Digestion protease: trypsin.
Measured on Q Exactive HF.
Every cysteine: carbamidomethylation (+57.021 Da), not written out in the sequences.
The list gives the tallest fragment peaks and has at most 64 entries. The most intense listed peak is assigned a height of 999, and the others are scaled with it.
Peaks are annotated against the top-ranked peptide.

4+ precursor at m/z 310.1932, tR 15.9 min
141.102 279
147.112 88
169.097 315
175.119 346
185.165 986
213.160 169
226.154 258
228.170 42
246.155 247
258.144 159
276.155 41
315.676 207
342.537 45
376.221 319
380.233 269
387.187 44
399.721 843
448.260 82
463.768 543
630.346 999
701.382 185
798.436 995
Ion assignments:
141.102	int PA-CO
147.112	y1
169.097	int PA
185.165	a2
213.160	b2
226.154	int KP
228.170	int VK
258.144	y2-H2O
276.155	y2
315.676	y5 2+
342.537	y9 3+
380.233	y10 3+
387.187	y3-H2O
399.721	y7 2+
463.768	y8 2+
630.346	y5
701.382	y6
798.436	y7
Best hit: VLVKPAPKEEK 99%
Modified residues: none
Elemental formula: C57H100N14O16
Error: -0.4 ppm
Matched intensity: 87%
Bonds covered: 8 of 10
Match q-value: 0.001